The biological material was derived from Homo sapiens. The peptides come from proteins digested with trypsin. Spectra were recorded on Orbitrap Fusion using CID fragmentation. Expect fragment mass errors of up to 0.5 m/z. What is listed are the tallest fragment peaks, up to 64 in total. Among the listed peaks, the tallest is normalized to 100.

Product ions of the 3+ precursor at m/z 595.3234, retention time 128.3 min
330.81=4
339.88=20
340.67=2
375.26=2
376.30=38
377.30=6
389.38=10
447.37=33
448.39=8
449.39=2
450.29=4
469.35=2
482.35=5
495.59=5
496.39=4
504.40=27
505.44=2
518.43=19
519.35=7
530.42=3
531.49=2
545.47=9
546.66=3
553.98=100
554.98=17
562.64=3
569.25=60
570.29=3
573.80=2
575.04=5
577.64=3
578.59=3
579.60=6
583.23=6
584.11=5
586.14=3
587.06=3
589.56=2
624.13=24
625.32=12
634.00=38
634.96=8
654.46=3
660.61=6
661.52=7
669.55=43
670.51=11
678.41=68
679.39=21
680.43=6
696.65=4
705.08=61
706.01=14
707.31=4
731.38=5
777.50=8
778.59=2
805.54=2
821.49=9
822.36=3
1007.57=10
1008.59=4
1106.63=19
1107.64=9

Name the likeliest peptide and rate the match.
(tmt)-GYSLGNWVC(cam)AAK(tmt)
Assignment confidence: very high, 99%

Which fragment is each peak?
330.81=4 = ?
339.88=20 = y4^2
340.67=2 = ?
375.26=2 = ?
376.30=38 = y1
377.30=6 = y1 isotope
389.38=10 = y5^2
447.37=33 = y2
448.39=8 = y2 isotope
449.39=2 = ?
450.29=4 = b2
469.35=2 = ?
482.35=5 = y6^2
495.59=5 = ?
496.39=4 = ?
504.40=27 = b7^2
505.44=2 = ?
518.43=19 = y3
519.35=7 = ?
530.42=3 = ?
531.49=2 = ?
545.47=9 = ?
546.66=3 = ?
553.98=100 = b8^2
554.98=17 = ?
562.64=3 = ?
569.25=60 = ?
570.29=3 = ?
573.80=2 = ?
575.04=5 = ?
577.64=3 = ?
578.59=3 = ?
579.60=6 = ?
583.23=6 = ?
584.11=5 = ?
586.14=3 = ?
587.06=3 = ?
589.56=2 = ?
624.13=24 = ?
625.32=12 = ?
634.00=38 = b9^2
634.96=8 = ?
654.46=3 = ?
660.61=6 = ?
661.52=7 = ?
669.55=43 = b10^2
670.51=11 = ?
678.41=68 = y4
679.39=21 = y4 isotope
680.43=6 = ?
696.65=4 = ?
705.08=61 = b11^2
706.01=14 = ?
707.31=4 = ?
731.38=5 = ?
777.50=8 = y5
778.59=2 = y5 isotope
805.54=2 = ?
821.49=9 = b6
822.36=3 = b6 isotope
1007.57=10 = b7
1008.59=4 = b7 isotope
1106.63=19 = b8
1107.64=9 = b8 isotope

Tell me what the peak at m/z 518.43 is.
That peak, m/z 518.43, is y3: the last 3 residues (AAK), charge 1+.

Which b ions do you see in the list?
b2, b6, b7, b8, b9, b10 and b11.

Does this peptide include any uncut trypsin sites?
Zero.